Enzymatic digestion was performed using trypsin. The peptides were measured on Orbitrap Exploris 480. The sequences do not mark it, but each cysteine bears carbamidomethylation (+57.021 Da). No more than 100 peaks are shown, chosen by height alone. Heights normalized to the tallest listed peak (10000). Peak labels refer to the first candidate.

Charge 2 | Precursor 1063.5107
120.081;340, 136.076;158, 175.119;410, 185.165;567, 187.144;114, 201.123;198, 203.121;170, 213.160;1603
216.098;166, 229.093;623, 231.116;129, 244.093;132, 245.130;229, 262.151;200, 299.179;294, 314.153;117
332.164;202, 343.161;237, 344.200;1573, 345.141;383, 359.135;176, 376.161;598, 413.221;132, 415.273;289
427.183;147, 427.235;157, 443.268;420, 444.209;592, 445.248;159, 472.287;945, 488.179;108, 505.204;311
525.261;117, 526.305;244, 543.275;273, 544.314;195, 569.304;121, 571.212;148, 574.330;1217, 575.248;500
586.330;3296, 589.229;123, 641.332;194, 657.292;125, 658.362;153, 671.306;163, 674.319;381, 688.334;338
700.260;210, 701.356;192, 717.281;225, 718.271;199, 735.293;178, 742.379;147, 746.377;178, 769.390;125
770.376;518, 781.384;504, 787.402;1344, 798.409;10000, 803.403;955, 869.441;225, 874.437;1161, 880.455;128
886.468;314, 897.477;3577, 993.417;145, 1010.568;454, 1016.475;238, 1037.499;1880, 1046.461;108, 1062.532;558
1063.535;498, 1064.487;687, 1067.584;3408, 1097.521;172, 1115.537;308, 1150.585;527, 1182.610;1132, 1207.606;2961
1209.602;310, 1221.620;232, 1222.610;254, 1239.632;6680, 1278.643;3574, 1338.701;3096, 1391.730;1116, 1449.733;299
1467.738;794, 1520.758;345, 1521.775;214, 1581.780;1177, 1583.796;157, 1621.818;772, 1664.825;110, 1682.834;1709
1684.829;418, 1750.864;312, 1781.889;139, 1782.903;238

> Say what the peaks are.
120.081 (Imm-F), 136.076 (Imm-Y), 175.119 (y1), 229.093 (b2), 244.093 (internal DGA), 359.135 (b3-NH3), 376.161 (b3), 488.179 (b4-NH3), 505.204 (b4), 574.330 (y6), 589.229 (b5-NH3), 717.281 (b6-H2O), 718.271 (b6-NH3), 735.293 (b6), 746.377 (y8), 803.403 (y9), 874.437 (y10), 1037.499 (y11), 1150.585 (y12), 1207.606 (y13), 1278.643 (y14), 1391.730 (y15), 1520.758 (y16), 1621.818 (y17), 1750.864 (y18)

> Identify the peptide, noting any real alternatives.
1) NNFETEIAGLYAGGDGAGITR (99%)